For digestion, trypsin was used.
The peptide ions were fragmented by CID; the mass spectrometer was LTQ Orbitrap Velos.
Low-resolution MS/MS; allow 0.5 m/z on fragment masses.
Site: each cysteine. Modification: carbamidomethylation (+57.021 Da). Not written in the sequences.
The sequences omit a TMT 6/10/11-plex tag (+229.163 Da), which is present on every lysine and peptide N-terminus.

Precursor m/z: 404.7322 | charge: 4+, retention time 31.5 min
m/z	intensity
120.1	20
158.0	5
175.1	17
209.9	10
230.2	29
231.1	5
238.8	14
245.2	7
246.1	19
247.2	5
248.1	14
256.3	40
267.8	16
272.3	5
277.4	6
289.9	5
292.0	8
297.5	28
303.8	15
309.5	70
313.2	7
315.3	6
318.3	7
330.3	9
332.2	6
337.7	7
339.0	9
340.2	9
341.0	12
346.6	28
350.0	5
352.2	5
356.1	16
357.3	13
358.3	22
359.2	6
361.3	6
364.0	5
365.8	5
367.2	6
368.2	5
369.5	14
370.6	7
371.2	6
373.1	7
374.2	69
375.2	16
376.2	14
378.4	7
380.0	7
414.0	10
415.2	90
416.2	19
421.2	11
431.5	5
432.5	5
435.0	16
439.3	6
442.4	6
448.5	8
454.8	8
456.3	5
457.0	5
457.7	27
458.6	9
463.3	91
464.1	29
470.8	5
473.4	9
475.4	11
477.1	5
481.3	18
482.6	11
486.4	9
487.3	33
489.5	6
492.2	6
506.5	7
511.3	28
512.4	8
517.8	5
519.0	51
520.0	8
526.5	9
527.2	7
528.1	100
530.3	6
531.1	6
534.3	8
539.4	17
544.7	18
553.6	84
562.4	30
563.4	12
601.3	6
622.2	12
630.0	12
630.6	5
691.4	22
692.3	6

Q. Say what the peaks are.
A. 175.1 y(1); 246.1 y(2); 374.2 y(3); 511.3 y(4); 256.3 y(4)^2; 435.0 y(5)^2; 463.3 y(6)^2; 309.5 y(6)^3; 528.1 y(7)^2; 601.3 y(8)^2; 630.0 y(9)^2; 358.3 b(1); 415.2 b(2); 562.4 b(3); 691.4 b(4); 553.6 b(6)^2; 534.3 a(3); 120.1 imm(F); 359.2 b(1) 13C; 375.2 y(3) 13C; 416.2 b(2) 13C; 512.4 y(4) 13C; 563.4 b(3) 13C; 692.3 b(4) 13C

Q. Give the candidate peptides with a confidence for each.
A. QGFEGKHQAR (prob. 0.99)